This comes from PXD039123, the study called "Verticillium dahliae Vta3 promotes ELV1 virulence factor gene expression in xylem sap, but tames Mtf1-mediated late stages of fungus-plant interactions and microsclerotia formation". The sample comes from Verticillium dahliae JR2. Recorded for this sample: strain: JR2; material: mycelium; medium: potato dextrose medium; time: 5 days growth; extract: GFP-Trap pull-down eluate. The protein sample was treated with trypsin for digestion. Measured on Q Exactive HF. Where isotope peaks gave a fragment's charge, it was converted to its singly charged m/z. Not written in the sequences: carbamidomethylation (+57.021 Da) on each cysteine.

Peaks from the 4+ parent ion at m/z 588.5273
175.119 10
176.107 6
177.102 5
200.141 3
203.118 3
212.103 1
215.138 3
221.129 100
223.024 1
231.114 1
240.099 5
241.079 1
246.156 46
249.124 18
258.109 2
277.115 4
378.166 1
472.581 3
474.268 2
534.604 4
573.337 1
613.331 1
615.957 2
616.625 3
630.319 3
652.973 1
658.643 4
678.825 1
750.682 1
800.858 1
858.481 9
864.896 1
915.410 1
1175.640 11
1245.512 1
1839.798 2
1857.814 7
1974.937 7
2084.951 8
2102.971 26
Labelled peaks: {"y(1)": 175.12, "a(2)": 221.13, "b(2)-H2O": 231.11, "int EQ-H2O": 240.10, "y(2)": 246.16, "b(2)": 249.12, "int EQ": 258.11, "b(3)": 378.17, "y(13)(3+)": 472.58, "y(4)": 474.27, "y(15)(3+)": 534.60, "y(5)": 573.34, "y(17)(3+)": 615.96, "y(12)(2+)": 630.32, "y(18)(3+)": 658.64, "y(20)(3+)": 750.68, "y(7)": 858.48, "y(19)-H2O": 2084.95, "y(19)": 2102.97}
Best candidate: TFEQEDADRGASADREVVEAR (high)
Modifications: none
Formula: C95H151N31O39
Mass error: +0.7 ppm
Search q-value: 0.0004
Taxon: Verticillium dahliae
Order not shown by the fragments: E5-D6, A7-D8, G10-D14, R15-E16, V18-E19